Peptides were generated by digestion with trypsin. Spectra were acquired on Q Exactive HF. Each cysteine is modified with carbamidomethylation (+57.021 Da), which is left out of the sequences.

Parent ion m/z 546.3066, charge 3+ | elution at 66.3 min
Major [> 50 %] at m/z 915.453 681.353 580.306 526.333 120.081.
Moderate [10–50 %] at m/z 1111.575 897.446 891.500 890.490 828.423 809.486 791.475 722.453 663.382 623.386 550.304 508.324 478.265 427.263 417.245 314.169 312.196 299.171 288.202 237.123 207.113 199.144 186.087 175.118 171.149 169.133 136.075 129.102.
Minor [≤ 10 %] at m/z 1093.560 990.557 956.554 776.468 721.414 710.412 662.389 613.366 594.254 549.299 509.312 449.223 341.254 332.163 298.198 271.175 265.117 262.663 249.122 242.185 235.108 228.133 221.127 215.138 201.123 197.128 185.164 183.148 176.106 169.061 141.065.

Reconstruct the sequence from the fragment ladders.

Neutral precursor mass: 1635.898 Da, from m/z 546.3066 at charge 3+.

y ladder, read from the C-terminal end, beginning with water plus a proton (19.018):
y1 175.118: +156.100 = R
y2 288.202: +113.084 = L/I
y3 417.245: +129.043 = E
y4 580.306: +163.061 = Y
y5 681.353: +101.047 = T
y6 828.423: +147.070 = F
y7 915.453: +87.030 = S
y9 1111.575: +196.122 = a gap that fits P + V (order open)
From the end of the y ladder to the whole peptide (MH+): 525.33 = residues left unassigned

Reading the b ions from the N-terminus, with a proton (1.007) as the start:
b2 186.087: +185.080 = a gap that fits A + N, or G + Q (order open)
b3 299.171: +113.084 = L/I
b4 427.263: +128.092 = K
b5 526.333: +99.070 = V
b6 623.386: +97.053 = P
b7 722.453: +99.067 = V
b8 809.486: +87.033 = S
b9 956.554: +147.068 = F

From these steps alone: {185.080}LKVPVSFTYELR. Leu and Ile weigh the same, so both are written L.

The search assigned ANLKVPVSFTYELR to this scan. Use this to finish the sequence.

Gap 185.080 -> AN (185.080)
Total: 1635.898 Da calculated, 1635.898 Da from the precursor.

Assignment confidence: firm
Peak labels: 120.081 imm F, 136.075 imm Y, 169.061 b2-NH3, 169.133 internal VP-CO, 175.118 y1, 186.087 b2, 197.128 internal VP, 207.113 internal SF-CO, 221.127 internal FT-CO, 228.133 internal NL, 235.108 internal SF, 237.123 internal TY-CO, 242.185 internal LK, 249.122 internal FT, 265.117 internal TY, 271.175 a3, 288.202 y2, 299.171 b3, 312.196 b6^2+, 341.254 internal LKV, 417.245 y3, 427.263 b4, 449.223 y7-H2O^2+, 508.324 b5-H2O, 509.312 b5-NH3, 526.333 b5, 580.306 y4, 623.386 b6, 681.353 y5, 722.453 b7, 791.475 b8-H2O, 809.486 b8, 828.423 y6, 897.446 y7-H2O, 915.453 y7, 956.554 b9, 1093.560 y9-H2O, 1111.575 y9
Probably mixed in: VVDLLAPYAK, charge 2, m/z 544.82; its peaks: 199.144 b2, 314.169 b3, 478.265 y4, 549.299 y5, 662.389 y6, 890.490 y8